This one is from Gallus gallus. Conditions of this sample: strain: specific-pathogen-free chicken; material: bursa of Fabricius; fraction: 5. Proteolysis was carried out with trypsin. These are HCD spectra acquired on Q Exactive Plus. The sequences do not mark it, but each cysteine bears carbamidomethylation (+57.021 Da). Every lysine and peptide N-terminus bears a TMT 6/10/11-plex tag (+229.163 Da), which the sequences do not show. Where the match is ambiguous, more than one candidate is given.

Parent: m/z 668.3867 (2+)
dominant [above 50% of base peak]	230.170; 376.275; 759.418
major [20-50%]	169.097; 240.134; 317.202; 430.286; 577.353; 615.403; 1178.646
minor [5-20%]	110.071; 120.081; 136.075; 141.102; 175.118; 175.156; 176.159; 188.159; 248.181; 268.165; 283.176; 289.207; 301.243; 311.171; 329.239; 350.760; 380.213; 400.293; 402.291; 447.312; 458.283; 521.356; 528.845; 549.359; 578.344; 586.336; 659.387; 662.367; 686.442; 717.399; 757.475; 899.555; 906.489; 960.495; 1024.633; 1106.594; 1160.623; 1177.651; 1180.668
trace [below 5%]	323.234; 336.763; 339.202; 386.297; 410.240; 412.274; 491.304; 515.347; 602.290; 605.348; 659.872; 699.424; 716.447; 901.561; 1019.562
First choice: SIFPGGGDK [very high, 99%]
Modified residues: only the fixed ones
Molecular formula: C55[13C]8H100N12[15N]2O17
Monoisotopic mass: 1334.7600 Da
Precursor error: -0.9 ppm
Explained intensity: 51%
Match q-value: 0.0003
Precursor neutral mass: 1334.759 Da
Order taken from the database: none
Ion assignments: 120.081 -> Imm-F; 230.170 -> whole tag; 289.207 -> a1; 317.202 -> b1; 376.275 -> y1; 380.213 -> y6^2; 402.291 -> a2; 412.274 -> b2-18; 430.286 -> b2; 491.304 -> y2; 549.359 -> a3; 577.353 -> b3; 605.348 -> y4; 659.387 -> parent-18^2; 659.872 -> parent-17^2; 662.367 -> y5; 759.418 -> y6; 906.489 -> y7; 960.495 -> b8; 1019.562 -> y8